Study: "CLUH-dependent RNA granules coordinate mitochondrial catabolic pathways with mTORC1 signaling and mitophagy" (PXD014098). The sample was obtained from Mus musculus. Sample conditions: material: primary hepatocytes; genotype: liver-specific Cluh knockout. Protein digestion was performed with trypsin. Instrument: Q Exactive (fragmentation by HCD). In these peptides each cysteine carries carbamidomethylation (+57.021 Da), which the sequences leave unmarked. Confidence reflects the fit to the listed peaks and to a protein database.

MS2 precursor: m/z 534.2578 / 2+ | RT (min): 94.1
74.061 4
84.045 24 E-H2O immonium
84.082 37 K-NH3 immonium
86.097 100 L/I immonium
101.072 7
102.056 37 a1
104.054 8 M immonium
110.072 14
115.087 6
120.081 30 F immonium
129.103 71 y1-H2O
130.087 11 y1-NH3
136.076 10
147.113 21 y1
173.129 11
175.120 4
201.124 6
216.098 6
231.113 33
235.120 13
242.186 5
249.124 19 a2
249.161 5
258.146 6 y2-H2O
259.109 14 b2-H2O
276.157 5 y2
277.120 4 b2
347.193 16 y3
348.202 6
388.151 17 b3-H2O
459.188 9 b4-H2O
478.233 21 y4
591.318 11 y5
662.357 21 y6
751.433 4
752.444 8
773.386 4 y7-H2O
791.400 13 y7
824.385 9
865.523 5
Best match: EFEALMAEK [confident, 99%]
Mods: none
Calculated mass: 1066.5005 Da
Explained intensity: 76%
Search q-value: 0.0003
Protein: Golgb1 protein (Golgb1, B2RWW2)
Protein positions: 1729-1737
Species: Mus musculus
Residues whose order the peaks leave open: E1-F2